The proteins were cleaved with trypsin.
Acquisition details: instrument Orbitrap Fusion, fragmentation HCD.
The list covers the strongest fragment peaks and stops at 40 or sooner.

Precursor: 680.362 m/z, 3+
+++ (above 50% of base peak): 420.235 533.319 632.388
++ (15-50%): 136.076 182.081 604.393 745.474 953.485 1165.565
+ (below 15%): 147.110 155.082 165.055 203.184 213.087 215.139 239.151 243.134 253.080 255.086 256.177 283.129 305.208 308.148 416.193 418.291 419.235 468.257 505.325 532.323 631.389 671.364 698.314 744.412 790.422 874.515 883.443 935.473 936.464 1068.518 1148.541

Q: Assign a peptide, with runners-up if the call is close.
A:
1. (itraq8)-DLVIEPDVRPGFNTY (99%)

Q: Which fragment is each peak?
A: {"136.076": "immonium Y", "155.082": "int. PG", "182.081": "y1", "213.087": "int. PD", "215.139": "int. IE-CO", "243.134": "int. IE", "256.177": "int. VR", "283.129": "y2", "416.193": "int. PGFN", "420.235": "b1", "468.257": "int. PDVR", "505.325": "a2", "533.319": "b2", "604.393": "a3", "632.388": "b3", "698.314": "y6", "745.474": "b4", "874.515": "b5", "935.473": "y8-H2O", "936.464": "y8-NH3", "953.485": "y8", "1068.518": "y9", "1148.541": "y10-NH3", "1165.565": "y10"}

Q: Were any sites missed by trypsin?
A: No, none.

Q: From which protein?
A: Titin (A0A480SN35), residues 18000 to 18014; it is shared, with other genes numbering 20.

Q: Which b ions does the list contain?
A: b1, b2, b3, b4 and b5.